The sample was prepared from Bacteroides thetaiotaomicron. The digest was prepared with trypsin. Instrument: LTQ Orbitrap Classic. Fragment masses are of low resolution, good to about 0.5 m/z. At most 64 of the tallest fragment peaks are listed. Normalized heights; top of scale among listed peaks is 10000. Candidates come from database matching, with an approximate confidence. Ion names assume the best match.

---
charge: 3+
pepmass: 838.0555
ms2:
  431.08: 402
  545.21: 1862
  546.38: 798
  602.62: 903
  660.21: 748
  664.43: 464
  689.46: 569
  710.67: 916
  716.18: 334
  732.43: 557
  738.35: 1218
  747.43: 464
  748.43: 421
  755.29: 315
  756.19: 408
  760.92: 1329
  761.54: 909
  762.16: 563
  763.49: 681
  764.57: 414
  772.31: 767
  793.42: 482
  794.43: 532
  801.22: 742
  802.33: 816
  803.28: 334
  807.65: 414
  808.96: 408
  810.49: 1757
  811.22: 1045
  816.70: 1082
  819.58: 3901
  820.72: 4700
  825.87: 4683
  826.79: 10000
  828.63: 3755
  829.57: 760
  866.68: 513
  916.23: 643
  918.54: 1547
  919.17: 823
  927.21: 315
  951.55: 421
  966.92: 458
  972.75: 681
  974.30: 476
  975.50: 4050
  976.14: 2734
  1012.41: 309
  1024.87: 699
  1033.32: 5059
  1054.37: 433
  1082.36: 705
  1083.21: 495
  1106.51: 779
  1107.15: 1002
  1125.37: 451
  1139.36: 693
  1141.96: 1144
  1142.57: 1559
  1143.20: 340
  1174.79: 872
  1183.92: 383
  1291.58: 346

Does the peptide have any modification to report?
The answer is no.

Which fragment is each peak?
* 1033.32 = y18^2
* 825.87 = y15^2
* 975.50 = y17^2
* 545.21 = b5-H2O or y10^2
* 918.54 = y16^2
* 760.92 = y14^2
* 738.35 = y19^3
* 1141.96 = y20^2
* 816.70 = y15-H2O^2 or y15-NH3^2
* 710.67 = y13^2
* 602.62 = y11^2
* 1174.79 = b21-H2O^2
* 1106.51 = y19^2
* 763.49 = y7
* 974.30 = b8-H2O
* 664.43 = y6
* 951.55 = y9
* 764.57 = y7 M+1

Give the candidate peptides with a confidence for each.
QTAFDNWETTDDHGMVIYGIAK
Reliability: 99%

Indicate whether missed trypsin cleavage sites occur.
No, none.

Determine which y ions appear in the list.
y6, y7, y9, y11, y13, y14, y15, y16, y17, y18, y19 and y20.